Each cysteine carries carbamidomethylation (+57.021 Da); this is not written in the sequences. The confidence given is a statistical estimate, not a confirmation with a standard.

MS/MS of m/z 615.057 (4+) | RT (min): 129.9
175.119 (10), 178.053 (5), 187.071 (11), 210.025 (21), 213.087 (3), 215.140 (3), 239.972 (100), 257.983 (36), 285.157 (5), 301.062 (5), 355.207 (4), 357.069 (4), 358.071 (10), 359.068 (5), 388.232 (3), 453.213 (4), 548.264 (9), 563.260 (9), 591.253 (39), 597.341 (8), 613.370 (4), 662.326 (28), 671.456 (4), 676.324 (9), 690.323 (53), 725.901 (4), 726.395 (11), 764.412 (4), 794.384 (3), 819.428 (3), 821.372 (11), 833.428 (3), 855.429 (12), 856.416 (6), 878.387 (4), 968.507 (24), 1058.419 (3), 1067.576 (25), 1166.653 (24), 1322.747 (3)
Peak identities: [(355.207, "y3 +HAK"), (597.341, "y5 +LE"), (855.429, "y7 +EE"), (968.507, "y8 +L"), (1067.576, "y9 +V"), (1166.653, "y10 +V"), (1322.747, "y12 +GV"), (725.901, "y14^2 +GA"), (591.253, "b5"), (690.323, "b6 +V"), (821.372, "b7 +M"), (878.387, "b8 +G"), (563.260, "a5"), (662.326, "a6"), (285.157, "internal-GAGV")]
Possible identities:
1) DRDGFVMGEGAGVVVLEELEHAK (prob. 0.99)
Mods: none
Chemical formula: C106H169N29O36S
Intensity explained: 47%
Cleavages seen: 12 of 22
Measured neutral mass: 2456.199 Da
Order taken from the database: D1-F5, G10-A11, G12-V13, L19-E20, H21-K23

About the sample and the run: Proteins were proteolysed with trypsin. Measurements were performed with Q Exactive as the instrument.